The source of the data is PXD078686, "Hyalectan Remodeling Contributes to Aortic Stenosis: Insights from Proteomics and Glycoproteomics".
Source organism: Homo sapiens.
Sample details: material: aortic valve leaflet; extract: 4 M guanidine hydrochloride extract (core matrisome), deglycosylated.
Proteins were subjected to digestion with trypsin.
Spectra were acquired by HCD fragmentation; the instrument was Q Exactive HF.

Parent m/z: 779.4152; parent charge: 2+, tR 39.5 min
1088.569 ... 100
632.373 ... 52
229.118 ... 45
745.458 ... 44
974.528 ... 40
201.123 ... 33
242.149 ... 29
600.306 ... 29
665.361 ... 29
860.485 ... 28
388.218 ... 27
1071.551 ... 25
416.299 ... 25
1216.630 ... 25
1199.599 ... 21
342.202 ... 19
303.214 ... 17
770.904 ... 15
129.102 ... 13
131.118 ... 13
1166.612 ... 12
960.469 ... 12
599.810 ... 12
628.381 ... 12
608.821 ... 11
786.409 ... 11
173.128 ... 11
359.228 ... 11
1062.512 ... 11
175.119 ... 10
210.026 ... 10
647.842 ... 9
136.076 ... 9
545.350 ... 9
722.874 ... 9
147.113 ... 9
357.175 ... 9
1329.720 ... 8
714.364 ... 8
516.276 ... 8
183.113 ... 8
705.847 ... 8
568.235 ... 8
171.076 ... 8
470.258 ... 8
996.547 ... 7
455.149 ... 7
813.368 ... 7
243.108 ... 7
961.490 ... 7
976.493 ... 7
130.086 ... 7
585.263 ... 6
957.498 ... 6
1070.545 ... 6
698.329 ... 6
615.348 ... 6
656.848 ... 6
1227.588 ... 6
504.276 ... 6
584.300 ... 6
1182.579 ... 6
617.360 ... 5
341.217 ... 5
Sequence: LDLQNNDISELRK, 99%
Modifications: none
Matched intensity: 71%
Cleavages seen: 11 of 12
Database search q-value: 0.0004
Source protein: Biglycan (BGN, P21810)
Location: 95-107
Protein's organism: Homo sapiens
Specificity: one end was not made by the enzyme
Marked peaks:
1088.569 ... 100 y9+
632.373 ... 52 y5+
229.118 ... 45 b2+
745.458 ... 44 y6+
974.528 ... 40 y8+
201.123 ... 33 a2+
242.149 ... 29 internal LQ
600.306 ... 29 y10-NH3++
665.361 ... 29 y11++
860.485 ... 28 y7+
388.218 ... 27 n/a
1071.551 ... 25 y9-NH3+
416.299 ... 25 y3+
1216.630 ... 25 y10+
1199.599 ... 21 y10-NH3+
342.202 ... 19 b3+
303.214 ... 17 y2+
770.904 ... 15 precursor-NH3++
129.102 ... 13 y1-H2O+
131.118 ... 13 n/a
1166.612 ... 12 n/a
960.469 ... 12 n/a
599.810 ... 12 y10-H2O++
628.381 ... 12 n/a
608.821 ... 11 y10++
786.409 ... 11 n/a
173.128 ... 11 n/a
359.228 ... 11 n/a
1062.512 ... 11 n/a
175.119 ... 10 n/a
210.026 ... 10 n/a
647.842 ... 9 n/a
136.076 ... 9 n/a
545.350 ... 9 n/a
722.874 ... 9 y12++
147.113 ... 9 y1+
357.175 ... 9 internal DLQ
1329.720 ... 8 y11+
714.364 ... 8 y12-NH3++
516.276 ... 8 n/a
183.113 ... 8 n/a
705.847 ... 8 n/a
568.235 ... 8 n/a
171.076 ... 8 n/a
470.258 ... 8 b4+
996.547 ... 7 n/a
455.149 ... 7 n/a
813.368 ... 7 b7+
243.108 ... 7 internal QN
961.490 ... 7 n/a
976.493 ... 7 n/a
130.086 ... 7 y1-NH3+
585.263 ... 6 n/a
957.498 ... 6 y8-NH3+
1070.545 ... 6 n/a
698.329 ... 6 n/a
615.348 ... 6 y5-NH3+
656.848 ... 6 y11-NH3++
1227.588 ... 6 n/a
504.276 ... 6 n/a
584.300 ... 6 b5+
1182.579 ... 6 n/a
617.360 ... 5 n/a
341.217 ... 5 n/a